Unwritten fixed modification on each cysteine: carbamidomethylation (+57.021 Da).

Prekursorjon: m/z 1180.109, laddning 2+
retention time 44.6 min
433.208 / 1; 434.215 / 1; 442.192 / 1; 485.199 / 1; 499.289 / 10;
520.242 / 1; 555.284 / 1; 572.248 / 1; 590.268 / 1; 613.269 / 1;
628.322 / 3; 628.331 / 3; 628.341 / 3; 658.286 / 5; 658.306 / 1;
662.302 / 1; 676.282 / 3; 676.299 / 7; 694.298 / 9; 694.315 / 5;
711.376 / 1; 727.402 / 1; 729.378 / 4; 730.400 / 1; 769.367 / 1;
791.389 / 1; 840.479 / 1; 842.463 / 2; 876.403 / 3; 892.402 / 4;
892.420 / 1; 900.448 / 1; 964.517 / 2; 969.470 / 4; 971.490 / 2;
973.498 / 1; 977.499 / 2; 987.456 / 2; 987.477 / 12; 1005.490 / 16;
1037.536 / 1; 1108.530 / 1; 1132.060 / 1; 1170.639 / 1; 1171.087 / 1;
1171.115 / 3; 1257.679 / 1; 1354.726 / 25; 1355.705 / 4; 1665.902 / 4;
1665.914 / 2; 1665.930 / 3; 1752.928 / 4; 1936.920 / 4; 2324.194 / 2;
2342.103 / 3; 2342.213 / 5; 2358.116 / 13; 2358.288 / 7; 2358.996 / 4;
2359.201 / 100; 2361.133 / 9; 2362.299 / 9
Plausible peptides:
1. VDAFSSSPTIPSSQLITEPTPGK: very high
Mods: none
Chemical formula: C104H167N25O37
Monoisotopic mass: 2358.1955 Da
Cleavages seen: 13 of 22
Protein's organism: Chryseobacterium nematophagum
Neutral mass: 2358.203 Da
Order taken from the database: V1-A3, P8-T9, S13-L15, P19-K23
Identified fragments:
433.208 / 1 <b(4)>; 434.215 / 1 <none>; 442.192 / 1 <none>; 485.199 / 1 <none>; 499.289 / 10 <y(5)>;
520.242 / 1 <b(5)>; 555.284 / 1 <none>; 572.248 / 1 <none>; 590.268 / 1 <none>; 613.269 / 1 <none>;
628.322 / 3 <none>; 628.331 / 3 <y(6)>; 628.341 / 3 <none>; 658.286 / 5 <none>; 658.306 / 1 <none>;
662.302 / 1 <none>; 676.282 / 3 <none>; 676.299 / 7 <b(7)-H2O>; 694.298 / 9 <b(7)>; 694.315 / 5 <none>;
711.376 / 1 <y(7)-H2O>; 727.402 / 1 <none>; 729.378 / 4 <y(7)>; 730.400 / 1 <none>; 769.367 / 1 <none>;
791.389 / 1 <none>; 840.479 / 1 <none>; 842.463 / 2 <y(8)>; 876.403 / 3 <none>; 892.402 / 4 <b(9)>;
892.420 / 1 <none>; 900.448 / 1 <none>; 964.517 / 2 <none>; 969.470 / 4 <none>; 971.490 / 2 <none>;
973.498 / 1 <none>; 977.499 / 2 <a(10)>; 987.456 / 2 <none>; 987.477 / 12 <b(10)-H2O>; 1005.490 / 16 <b(10)>;
1037.536 / 1 <y(20)^2+>; 1108.530 / 1 <none>; 1132.060 / 1 <none>; 1170.639 / 1 <y(11)>; 1171.087 / 1 <p-H2O^2+>;
1171.115 / 3 <none>; 1257.679 / 1 <y(12)>; 1354.726 / 25 <y(13)>; 1355.705 / 4 <none>; 1665.902 / 4 <y(16)>;
1665.914 / 2 <none>; 1665.930 / 3 <none>; 1752.928 / 4 <y(17)>; 1936.920 / 4 <none>; 2324.194 / 2 <none>;
2342.103 / 3 <none>; 2342.213 / 5 <none>; 2358.116 / 13 <none>; 2358.288 / 7 <none>; 2358.996 / 4 <none>;
2359.201 / 100 <p>; 2361.133 / 9 <none>; 2362.299 / 9 <none>

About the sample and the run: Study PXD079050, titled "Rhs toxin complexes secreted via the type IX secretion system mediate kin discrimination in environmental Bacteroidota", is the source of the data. Sample: Chryseobacterium nematophagum. The sample: material: culture supernatant (secreted proteins); genotype: wild type; time: overnight culture; extract: TCA precipitation. The peptides result from digestion with trypsin. MS instrument: timsTOF HT.